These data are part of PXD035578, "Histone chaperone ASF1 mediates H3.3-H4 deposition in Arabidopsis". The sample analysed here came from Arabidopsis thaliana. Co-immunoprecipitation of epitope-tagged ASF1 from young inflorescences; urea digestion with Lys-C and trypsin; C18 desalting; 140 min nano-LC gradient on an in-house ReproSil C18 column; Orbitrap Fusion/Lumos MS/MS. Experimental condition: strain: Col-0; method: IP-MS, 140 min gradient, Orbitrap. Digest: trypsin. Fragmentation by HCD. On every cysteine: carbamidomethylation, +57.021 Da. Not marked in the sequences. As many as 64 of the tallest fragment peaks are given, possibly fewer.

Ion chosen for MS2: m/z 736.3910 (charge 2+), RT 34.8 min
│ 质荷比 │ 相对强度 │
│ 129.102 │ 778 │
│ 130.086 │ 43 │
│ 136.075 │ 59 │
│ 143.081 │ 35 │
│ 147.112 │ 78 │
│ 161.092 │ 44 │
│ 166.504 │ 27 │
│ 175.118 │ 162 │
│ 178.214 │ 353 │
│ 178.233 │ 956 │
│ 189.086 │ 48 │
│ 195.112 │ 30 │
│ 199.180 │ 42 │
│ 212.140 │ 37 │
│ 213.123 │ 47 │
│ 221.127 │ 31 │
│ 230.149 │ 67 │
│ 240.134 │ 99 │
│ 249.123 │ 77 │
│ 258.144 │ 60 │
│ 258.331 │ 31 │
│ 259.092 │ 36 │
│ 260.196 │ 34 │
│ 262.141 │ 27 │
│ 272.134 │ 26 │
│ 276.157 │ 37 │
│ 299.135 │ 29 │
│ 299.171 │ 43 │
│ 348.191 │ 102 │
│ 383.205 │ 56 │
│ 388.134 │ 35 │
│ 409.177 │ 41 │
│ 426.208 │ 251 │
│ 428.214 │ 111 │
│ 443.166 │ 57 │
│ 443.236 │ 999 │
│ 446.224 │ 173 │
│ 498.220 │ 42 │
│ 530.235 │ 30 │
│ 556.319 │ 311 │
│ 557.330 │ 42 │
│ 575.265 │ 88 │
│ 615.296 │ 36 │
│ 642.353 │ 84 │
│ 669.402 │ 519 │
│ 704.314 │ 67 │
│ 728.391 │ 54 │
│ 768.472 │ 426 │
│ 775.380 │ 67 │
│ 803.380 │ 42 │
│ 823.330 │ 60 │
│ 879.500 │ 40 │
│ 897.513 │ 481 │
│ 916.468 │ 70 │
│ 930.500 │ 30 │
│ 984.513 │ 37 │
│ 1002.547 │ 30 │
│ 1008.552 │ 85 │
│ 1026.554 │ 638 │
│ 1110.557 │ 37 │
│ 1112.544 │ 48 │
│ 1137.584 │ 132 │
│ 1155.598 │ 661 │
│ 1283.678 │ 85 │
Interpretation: STKEEEVLIPGNR 99%
Modified residues: none
Intensity explained: 63%
Backbone bonds with an ion: 9 of 12
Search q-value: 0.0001
Stretches of unproven order: S1-T2, P10-N12
Explained peaks: {"a(2)": 161.092, "y(1)": 175.118, "b(2)": 189.086, "int TK-H2O": 212.140, "int TK": 230.149, "int KE-H2O": 240.134, "int KE": 258.144, "int EE": 259.092, "y(2)-NH3": 272.134, "b(3)-H2O": 299.171, "int EEE": 388.134, "y(4)-NH3": 426.208, "b(4)-H2O": 428.214, "y(4)": 443.236, "b(4)": 446.224, "y(5)": 556.319, "b(5)": 575.265, "y(11)^2+": 642.353, "y(6)": 669.402, "b(6)": 704.314, "y(7)": 768.472, "a(7)": 775.380, "b(7)": 803.380, "y(8)-H2O": 879.500, "y(8)": 897.513, "b(8)": 916.468, "y(9)-H2O": 1008.552, "y(9)": 1026.554, "y(10)-H2O": 1137.584, "y(10)": 1155.598}